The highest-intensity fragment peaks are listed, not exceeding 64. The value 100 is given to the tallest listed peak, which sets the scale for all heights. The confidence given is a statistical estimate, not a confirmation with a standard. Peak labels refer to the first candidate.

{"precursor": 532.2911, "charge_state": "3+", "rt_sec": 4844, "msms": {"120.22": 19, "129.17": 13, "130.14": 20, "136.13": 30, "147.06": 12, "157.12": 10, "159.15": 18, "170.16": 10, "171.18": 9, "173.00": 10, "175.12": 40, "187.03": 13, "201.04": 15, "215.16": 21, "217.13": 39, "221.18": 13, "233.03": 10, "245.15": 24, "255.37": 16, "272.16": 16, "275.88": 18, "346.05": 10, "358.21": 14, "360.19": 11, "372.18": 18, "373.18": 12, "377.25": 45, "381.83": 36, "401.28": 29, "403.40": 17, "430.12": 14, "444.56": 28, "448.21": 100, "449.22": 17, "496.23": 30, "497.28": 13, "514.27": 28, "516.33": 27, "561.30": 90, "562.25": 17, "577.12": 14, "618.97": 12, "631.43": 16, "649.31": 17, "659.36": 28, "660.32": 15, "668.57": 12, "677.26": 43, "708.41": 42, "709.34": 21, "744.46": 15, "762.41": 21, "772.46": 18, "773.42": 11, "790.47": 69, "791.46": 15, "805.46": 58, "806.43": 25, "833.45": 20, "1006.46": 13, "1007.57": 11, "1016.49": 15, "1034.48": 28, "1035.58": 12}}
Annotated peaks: immonium F 120.22; immonium Y 136.13; y1-H2O 157.12; y1 175.12; a2 215.16; b3 358.21; y3-NH3 360.19; y3 377.25; y7++ 403.40; b7++ 444.56; y4 448.21; y4 iso1 449.22; b4-H2O 496.23; b4 514.27; y5 561.30; y5 iso1 562.25; a5 649.31; b5-H2O 659.36; b5 or y11++ 677.26; y6 708.41; y6 iso1 709.34; b6 790.47; b6 iso1 791.46; y7 805.46; y7 iso1 806.43; b8-H2O 1016.49; b8 1034.48; b8 iso1 1035.58
Sequences that fit: {"ELDRYLPFLATTR": "99%"}
Chemical formula: C73H115N19O21
Mass error: -0.0 ppm
Share of listed intensity explained: 60%
Cleavages seen: 8 of 12
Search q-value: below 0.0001
Protein match: Adenylosuccinate lyase (purB, A0R4I6)
Protein positions: 362-374
Organism: Mycolicibacterium smegmatis
Observed mass: 1593.851 Da

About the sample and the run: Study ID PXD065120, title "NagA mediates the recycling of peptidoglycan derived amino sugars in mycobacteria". Sample organism: Mycolicibacterium smegmatis. Protein digestion was performed with trypsin. Spectrometer: Orbitrap Fusion. Fragment tolerance: 0.5 m/z.